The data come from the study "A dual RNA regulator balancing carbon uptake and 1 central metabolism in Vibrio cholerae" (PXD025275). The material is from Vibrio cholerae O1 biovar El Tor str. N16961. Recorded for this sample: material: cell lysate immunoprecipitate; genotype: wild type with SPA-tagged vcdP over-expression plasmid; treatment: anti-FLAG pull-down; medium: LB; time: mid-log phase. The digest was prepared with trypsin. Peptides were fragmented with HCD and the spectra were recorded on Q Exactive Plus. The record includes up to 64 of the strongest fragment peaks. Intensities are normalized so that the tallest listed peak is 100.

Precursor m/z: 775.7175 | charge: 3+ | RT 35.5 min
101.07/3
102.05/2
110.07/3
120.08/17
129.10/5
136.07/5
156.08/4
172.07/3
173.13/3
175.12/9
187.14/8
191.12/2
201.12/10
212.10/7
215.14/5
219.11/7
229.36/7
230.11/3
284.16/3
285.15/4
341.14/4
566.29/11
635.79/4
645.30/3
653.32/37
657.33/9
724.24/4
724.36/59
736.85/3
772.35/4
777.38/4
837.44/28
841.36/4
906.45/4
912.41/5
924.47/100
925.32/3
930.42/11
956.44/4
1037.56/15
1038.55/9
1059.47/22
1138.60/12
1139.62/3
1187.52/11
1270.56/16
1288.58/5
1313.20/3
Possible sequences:
* FASTHIDSAEQTISLASYVER: high, 99%
Modified residues: none | Chemical formula: C101H157N27O36 | Monoisotopic mass: 2324.1285 Da | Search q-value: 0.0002 | From protein: Chaperone protein HtpG (htpG, P22359) | Protein positions: 410-430 | Protein's organism: Vibrio cholerae | Precursor neutral mass: 2324.131 Da
Annotated peaks: 101.07 immonium Q; 102.05 immonium E; 110.07 immonium H; 120.08 immonium F; 136.07 immonium Y; 173.13 int(IS-CO); 175.12 y1; 187.14 int(TI-CO); 191.12 a2; 201.12 int(IS); 212.10 int(QT-H2O); 215.14 int(TI); 219.11 b2; 230.11 int(QT); 566.29 y4; 635.79 b12-H2O^2; 653.32 y5; 657.33 b6; 724.36 y6; 772.35 b7; 777.38 y14^2; 837.44 y7; 841.36 b8-H2O; 906.45 y8-H2O; 912.41 b9-H2O; 924.47 y8; 930.42 b9; 1037.56 y9; 1059.47 b10; 1138.60 y10; 1187.52 b11; 1270.56 b12-H2O; 1288.58 b12